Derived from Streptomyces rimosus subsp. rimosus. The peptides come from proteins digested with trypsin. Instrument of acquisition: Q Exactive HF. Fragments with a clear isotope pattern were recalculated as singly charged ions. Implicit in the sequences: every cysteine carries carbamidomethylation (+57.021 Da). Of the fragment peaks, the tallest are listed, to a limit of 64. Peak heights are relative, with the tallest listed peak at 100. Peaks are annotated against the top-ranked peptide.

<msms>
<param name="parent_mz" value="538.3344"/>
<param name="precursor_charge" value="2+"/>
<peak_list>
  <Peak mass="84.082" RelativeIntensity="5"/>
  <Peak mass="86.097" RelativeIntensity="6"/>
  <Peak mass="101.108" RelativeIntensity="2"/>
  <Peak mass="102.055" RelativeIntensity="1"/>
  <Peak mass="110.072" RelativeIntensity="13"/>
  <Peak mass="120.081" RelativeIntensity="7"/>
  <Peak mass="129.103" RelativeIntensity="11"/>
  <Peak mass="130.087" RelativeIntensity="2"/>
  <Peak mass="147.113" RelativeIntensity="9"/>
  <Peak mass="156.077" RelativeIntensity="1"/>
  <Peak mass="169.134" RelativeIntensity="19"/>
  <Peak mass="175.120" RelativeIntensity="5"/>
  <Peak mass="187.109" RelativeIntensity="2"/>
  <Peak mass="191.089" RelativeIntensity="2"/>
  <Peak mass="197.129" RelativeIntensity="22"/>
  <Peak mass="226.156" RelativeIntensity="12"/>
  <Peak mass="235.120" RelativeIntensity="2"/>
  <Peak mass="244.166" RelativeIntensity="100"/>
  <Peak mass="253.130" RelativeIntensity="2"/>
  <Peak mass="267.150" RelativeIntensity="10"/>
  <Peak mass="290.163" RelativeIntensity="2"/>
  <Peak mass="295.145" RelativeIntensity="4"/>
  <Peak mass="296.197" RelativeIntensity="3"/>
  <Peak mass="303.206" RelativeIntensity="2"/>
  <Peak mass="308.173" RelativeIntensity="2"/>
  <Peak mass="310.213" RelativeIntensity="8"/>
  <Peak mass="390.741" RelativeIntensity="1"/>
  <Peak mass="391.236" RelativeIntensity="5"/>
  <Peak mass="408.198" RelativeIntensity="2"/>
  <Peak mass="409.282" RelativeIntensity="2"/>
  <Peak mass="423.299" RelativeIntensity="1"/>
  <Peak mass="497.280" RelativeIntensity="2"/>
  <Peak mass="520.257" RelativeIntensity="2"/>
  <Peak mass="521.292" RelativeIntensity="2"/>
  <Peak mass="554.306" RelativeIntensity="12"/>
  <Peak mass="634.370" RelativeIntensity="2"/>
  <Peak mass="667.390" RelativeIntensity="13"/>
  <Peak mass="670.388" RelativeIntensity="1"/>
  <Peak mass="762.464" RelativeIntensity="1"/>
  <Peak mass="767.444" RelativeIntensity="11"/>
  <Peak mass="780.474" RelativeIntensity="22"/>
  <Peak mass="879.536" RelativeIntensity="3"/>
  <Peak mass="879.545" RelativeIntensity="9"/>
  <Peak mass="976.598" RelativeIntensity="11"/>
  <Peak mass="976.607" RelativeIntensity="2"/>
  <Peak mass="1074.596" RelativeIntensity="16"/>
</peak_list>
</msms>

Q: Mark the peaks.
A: y1 +K 147.113, y3 +GV 303.206, y5 +GH 497.280, y6 +G 554.306, y7 +I 667.390, y8 +L 780.474, y8 2+ 390.741, y9 +V 879.545, y10 +P 976.598, b2 +VP 197.129, b3 +V 296.197, b4 +L 409.282, y1-H2O 129.103, y1-NH3 130.087, a2 169.134, int PVL 310.213, int PVLI 423.299, K-NH3 immonium 84.082, L/I immonium 86.097, K immonium 101.108, H immonium 110.072

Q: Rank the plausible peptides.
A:
  VPVLIGGHGVK | 99%

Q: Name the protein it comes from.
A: Pyrimidine monooxygenase RutA (rutA, A0ABY3YWV0), residues 173 to 183.

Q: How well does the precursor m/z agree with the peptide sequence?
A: The m/z calculates to 538.3348, so the error is -0.7 ppm.

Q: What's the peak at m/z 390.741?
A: m/z 390.741 is y8 2+: the last 8 residues (LIGGHGVK), charge 2+.

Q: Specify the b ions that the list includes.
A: b2, b3 and b4.